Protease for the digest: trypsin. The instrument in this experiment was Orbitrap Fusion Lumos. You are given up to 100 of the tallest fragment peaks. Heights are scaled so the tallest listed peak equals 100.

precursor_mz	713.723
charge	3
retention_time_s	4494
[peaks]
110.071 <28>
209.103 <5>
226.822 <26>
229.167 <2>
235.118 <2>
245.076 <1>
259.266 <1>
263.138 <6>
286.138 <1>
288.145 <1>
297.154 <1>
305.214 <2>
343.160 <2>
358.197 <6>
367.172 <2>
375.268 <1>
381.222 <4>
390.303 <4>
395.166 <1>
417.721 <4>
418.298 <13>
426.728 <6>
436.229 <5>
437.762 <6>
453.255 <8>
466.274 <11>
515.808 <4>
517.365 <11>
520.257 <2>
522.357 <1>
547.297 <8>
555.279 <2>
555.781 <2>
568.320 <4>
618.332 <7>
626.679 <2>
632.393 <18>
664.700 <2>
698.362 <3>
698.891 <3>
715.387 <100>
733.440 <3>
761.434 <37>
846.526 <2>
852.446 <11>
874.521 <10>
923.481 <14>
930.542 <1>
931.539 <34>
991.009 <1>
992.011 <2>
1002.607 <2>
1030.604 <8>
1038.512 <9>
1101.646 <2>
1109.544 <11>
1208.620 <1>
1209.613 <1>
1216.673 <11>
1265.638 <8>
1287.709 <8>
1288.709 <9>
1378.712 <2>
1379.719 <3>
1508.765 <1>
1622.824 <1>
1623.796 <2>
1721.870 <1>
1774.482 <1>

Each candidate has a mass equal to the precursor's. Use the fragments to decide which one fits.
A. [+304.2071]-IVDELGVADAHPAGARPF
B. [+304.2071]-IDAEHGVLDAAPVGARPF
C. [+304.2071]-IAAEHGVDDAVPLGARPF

A ([+304.2071]-IVDELGVADAHPAGARPF).

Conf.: 99%
Peak annotations:
H immonium 110.071
internal AH 209.103
internal HP 235.118
internal DE 245.076
y2 263.138
internal VAD 286.138
internal PAGA 297.154
intact tag 305.214
internal GVAD 343.160
y7²⁺ 358.197
a1 390.303
internal ADAH 395.166
b1 418.298
y8²⁺ 426.728
internal PAGAR 453.255
b2 517.365
y5 547.297
y11²⁺ 555.279
y11²⁺ 13C 555.781
y6 618.332
b3 632.393
y7-NH3 698.362
y7 715.387
a4 733.440
b4 761.434
a5 846.526
y8 852.446
b5 874.521
y9 923.481
b6 931.539
a7 1002.607
b7 1030.604
y10 1038.512
b8 1101.646
y11 1109.544
y12 1208.620
y12 13C 1209.613
b9 1216.673
y13 1265.638
b10 1287.709
b10 13C 1288.709
y14 1378.712
y14 13C 1379.719
y17 1721.870